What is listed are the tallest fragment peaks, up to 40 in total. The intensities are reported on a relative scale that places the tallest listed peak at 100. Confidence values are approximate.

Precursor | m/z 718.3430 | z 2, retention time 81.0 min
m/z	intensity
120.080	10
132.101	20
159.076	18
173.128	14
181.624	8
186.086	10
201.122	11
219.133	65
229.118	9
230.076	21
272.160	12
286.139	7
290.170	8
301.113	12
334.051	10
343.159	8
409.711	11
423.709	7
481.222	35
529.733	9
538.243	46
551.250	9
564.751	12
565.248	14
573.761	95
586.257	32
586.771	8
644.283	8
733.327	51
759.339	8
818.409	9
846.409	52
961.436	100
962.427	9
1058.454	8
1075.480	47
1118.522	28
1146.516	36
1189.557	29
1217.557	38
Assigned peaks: 120.080 [F immonium]; 132.101 [y1]; 159.076 [int AS]; 186.086 [b2]; 201.122 [y2-H2O]; 219.133 [y2]; 229.118 [int LD]; 230.076 [int DN]; 272.160 [y3-H2O]; 290.170 [y3]; 301.113 [int DNA]; 343.159 [int LDN]; 423.709 [b7^2+]; 481.222 [b8^2+]; 529.733 [b9-NH3^2+]; 538.243 [b9^2+]; 564.751 [b10-H2O^2+]; 565.248 [b10-NH3^2+]; 573.761 [b10^2+]; 586.257 [b5]; 644.283 [b12-NH3^2+]; 733.327 [b6]; 818.409 [a7]; 846.409 [b7]; 961.436 [b8]; 1058.454 [b9-NH3]; 1075.480 [b9]; 1118.522 [a10]; 1146.516 [b10]; 1189.557 [a11]; 1217.557 [b11]
ID: NAREDFLDNAASL [0.99]
Modified residues: none
Theoretical neutral mass: 1434.6739 Da
Precursor mass error: -1.7 ppm
Protein: Fatty-acid-binding protein 1 (FAP1, Q9M1X2)
Species: Arabidopsis thaliana
Specificity: one end was not made by the enzyme
Residues whose order the peaks leave open: N1-A2, R3-D5

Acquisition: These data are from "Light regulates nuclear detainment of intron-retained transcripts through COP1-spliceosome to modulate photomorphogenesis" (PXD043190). The sample was sourced from Arabidopsis thaliana. The proteins underwent trypsin digestion. Instrument = Orbitrap Fusion; fragmentation = HCD.